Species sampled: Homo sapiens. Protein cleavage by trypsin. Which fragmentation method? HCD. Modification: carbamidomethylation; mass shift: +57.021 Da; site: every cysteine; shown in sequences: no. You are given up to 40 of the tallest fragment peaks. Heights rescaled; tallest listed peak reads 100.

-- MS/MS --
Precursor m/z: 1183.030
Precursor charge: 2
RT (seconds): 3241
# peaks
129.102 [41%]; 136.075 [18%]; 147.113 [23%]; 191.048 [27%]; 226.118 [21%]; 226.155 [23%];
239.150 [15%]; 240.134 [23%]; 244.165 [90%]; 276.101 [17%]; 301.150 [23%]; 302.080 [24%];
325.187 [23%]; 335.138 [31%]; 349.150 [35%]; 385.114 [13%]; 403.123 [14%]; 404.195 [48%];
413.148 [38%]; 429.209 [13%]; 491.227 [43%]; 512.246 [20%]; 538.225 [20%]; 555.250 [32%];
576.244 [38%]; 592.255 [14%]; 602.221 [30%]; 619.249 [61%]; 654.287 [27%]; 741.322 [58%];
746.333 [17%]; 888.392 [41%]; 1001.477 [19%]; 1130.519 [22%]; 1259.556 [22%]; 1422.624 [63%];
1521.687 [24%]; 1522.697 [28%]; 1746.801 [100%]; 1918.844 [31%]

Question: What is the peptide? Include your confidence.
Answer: (carb)-M(ox)QKGDPQVYEELFSYSCPK, probability 99%

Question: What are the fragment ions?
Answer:
- 129.102: y1-H2O
- 136.075: immonium Y
- 147.113: y1
- 191.048: b1
- 226.118: int(PQ)
- 226.155: y2-H2O
- 244.165: y2
- 301.150: int(KGD)
- 302.080: b2-NH3
- 325.187: int(PQV)
- 404.195: y3
- 429.209: int(QKGD)
- 491.227: y4
- 555.250: b5-CH4SO
- 602.221: b5-NH3
- 619.249: b5
- 654.287: y5
- 741.322: y6
- 746.333: int(PQVYEE)
- 888.392: y7
- 1001.477: y8
- 1130.519: y9
- 1259.556: y10
- 1422.624: y11
- 1521.687: y12
- 1522.697: y12 M+1
- 1746.801: y14
- 1918.844: y16

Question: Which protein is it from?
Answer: Eukaryotic translation initiation factor 3 subunit L (EIF3L, Q9Y262), residues 401 to 419.

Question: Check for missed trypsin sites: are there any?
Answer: 1 (after K3).

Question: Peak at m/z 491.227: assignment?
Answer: Peak m/z 491.227 -> y4: the last 4 residues (SCPK), charge 1+.

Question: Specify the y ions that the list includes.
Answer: y1, y2, y3, y4, y5, y6, y7, y8, y9, y10, y11, y12, y14 and y16.